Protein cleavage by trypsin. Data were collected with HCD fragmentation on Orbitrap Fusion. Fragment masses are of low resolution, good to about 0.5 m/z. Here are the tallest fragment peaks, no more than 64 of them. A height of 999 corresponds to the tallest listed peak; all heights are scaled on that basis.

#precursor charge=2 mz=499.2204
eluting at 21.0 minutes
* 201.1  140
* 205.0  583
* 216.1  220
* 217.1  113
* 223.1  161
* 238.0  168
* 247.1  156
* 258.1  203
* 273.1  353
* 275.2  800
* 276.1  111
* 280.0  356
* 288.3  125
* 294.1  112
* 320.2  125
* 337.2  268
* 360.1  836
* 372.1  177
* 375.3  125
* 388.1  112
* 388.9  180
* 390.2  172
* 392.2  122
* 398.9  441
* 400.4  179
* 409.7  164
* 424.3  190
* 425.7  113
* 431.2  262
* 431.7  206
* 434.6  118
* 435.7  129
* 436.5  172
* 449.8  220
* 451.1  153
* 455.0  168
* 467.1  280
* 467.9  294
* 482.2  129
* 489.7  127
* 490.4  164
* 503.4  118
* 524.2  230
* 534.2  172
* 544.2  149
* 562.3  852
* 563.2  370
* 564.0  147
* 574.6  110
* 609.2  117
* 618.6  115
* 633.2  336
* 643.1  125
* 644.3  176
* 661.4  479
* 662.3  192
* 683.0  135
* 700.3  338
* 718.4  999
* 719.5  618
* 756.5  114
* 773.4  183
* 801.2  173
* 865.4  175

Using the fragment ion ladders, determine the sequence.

The neutral mass calculated from the precursor m/z 499.2204 and charge 2+ is 996.426 Da.

b series (read from the N-terminus; start 1.007, a proton):
b2 275.2: +274.2 = perhaps H + H
b 431.2: +156.0 = perhaps R, or G + V (order unknown)
b 562.3: +131.1 = M
b 661.4: +99.1 = V
b 718.4: +57.0 = G
b 865.4: +147.0 = perhaps F, or M(+15.99)
Mass difference, last b ion to MH+ minus H2O: 114.0 = N

From these steps alone: <gap 274.2><gap 156.0>MVG<gap 147.0>N.

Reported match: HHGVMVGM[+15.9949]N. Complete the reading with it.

Gap 274.2 -> HH (274.118)
Gap 156.0 -> GV (156.090)
Gap 147.0 -> M[+15.9949] (147.035)
The peptide's calculated mass is 996.427 Da.

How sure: high
Peak labels: 718.4 b7, 562.3 b5, 275.2 b2, 661.4 b6, 563.2 b5 isotope, 280.0 y2, 700.3 b7-H2O, 337.2 y3, 431.2 b4, 662.3 b6 isotope, 865.4 b8, 490.4 precursor-H2O++, 247.1 a2, 544.2 b5-H2O, 320.2 y3-NH3